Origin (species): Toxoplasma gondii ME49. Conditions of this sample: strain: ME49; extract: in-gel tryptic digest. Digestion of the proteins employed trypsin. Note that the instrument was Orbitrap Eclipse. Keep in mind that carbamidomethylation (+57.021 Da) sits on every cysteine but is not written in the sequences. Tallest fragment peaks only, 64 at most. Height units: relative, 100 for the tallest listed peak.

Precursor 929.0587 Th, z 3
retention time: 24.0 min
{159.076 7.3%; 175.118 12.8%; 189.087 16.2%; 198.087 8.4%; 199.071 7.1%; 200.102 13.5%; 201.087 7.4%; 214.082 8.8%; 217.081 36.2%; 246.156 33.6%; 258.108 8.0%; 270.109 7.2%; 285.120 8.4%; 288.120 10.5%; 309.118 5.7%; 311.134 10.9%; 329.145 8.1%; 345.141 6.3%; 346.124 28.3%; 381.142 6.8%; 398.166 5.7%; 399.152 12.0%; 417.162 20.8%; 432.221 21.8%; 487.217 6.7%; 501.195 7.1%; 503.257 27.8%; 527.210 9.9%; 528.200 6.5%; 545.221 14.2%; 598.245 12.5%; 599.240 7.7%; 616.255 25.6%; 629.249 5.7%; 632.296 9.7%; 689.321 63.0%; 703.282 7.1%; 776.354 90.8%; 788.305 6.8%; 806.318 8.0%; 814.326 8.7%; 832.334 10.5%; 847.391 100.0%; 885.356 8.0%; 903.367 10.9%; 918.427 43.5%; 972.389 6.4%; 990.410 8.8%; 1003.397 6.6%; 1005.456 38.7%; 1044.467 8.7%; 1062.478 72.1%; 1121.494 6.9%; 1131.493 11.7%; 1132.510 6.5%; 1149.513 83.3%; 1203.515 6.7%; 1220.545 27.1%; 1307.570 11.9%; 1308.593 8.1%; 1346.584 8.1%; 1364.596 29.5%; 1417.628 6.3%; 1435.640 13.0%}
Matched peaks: [(175.118, "y1 +R"), (246.156, "y2 +A"), (432.221, "y4 +GE"), (503.257, "y5 +A"), (632.296, "y6 +E"), (689.321, "y7 +G"), (776.354, "y8 +S"), (847.391, "y9 +A"), (918.427, "y10 +A"), (1005.456, "y11 +S"), (1062.478, "y12 +G"), (1149.513, "y13 +S"), (1220.545, "y14 +A"), (1307.570, "y15 +S"), (1364.596, "y16 +G"), (1435.640, "y17 +A"), (217.081, "b2 +SE"), (346.124, "b3 +E"), (417.162, "b4 +A"), (545.221, "b5 +Q"), (616.255, "b6 +A"), (703.282, "b7 +S"), (832.334, "b8 +E"), (903.367, "b9 +A"), (990.410, "b10 +S"), (1044.467, "y12-H2O"), (1131.493, "y13-H2O"), (1203.515, "y14-NH3"), (1346.584, "y16-H2O"), (1417.628, "y17-H2O"), (199.071, "b2-H2O"), (399.152, "b4-H2O"), (527.210, "b5-H2O"), (528.200, "b5-NH3"), (598.245, "b6-H2O"), (599.240, "b6-NH3"), (814.326, "b8-H2O"), (885.356, "b9-H2O"), (972.389, "b10-H2O"), (189.087, "a2"), (159.076, "internal AS"), (200.102, "internal AQ"), (201.087, "internal EA"), (258.108, "internal EAG"), (270.109, "internal ASE-H2O"), (288.120, "internal ASE"), (311.134, "internal EAQ-H2O"), (329.145, "internal EAQ"), (345.141, "internal GSEA")]
Candidate peptides:
#1 SEEAQASEASSGSEAGSASGSAASGEAGEAR: very strong
PTMs: none | Monoisotopic mass: 2784.1554 Da | Bond coverage: 25 of 30 | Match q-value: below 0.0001 | Source protein: Trichohyalin (TGME49_225200, S8EXC3) | Protein positions: 562-592 | Organism: Toxoplasma gondii | Measured neutral mass: 2784.154 Da | Residues the ladder does not order: S1-E2, S11-E14, G28-E29